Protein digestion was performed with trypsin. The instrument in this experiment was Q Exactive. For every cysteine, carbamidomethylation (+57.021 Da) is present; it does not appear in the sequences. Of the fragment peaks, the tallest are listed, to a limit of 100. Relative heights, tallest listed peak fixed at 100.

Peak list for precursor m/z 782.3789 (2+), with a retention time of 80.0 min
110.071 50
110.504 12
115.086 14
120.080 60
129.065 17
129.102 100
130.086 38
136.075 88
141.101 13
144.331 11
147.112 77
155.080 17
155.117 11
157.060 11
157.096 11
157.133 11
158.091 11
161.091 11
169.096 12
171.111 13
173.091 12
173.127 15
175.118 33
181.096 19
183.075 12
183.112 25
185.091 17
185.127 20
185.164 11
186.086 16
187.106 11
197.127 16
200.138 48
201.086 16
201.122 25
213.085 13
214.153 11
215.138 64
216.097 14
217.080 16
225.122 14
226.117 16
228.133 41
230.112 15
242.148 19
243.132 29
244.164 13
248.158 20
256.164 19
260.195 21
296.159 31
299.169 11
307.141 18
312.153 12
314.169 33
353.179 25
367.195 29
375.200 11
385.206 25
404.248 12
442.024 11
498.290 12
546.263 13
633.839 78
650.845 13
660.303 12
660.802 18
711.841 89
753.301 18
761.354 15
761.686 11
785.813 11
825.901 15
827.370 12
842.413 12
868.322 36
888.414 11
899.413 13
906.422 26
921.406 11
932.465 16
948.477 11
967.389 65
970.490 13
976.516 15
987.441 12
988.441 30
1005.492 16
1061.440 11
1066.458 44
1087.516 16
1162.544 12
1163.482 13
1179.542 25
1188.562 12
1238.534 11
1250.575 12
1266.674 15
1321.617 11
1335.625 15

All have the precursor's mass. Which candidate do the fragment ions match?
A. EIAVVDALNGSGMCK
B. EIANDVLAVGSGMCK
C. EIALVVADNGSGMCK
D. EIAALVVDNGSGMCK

D (EIAALVVDNGSGMCK).

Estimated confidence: very high
Assignments:
129.102,y1-H2O
130.086,y1-NH3
147.112,y1
215.138,a2
225.122,b2-H2O
243.132,b2
256.164,internal-IAA
296.159,b3-H2O
307.141,y2
314.169,b3
367.195,b4-H2O
385.206,b4
498.290,b5
753.301,y7
868.322,y8
967.389,y9
1066.458,y10
1179.542,y11
1250.575,y12
1321.617,y13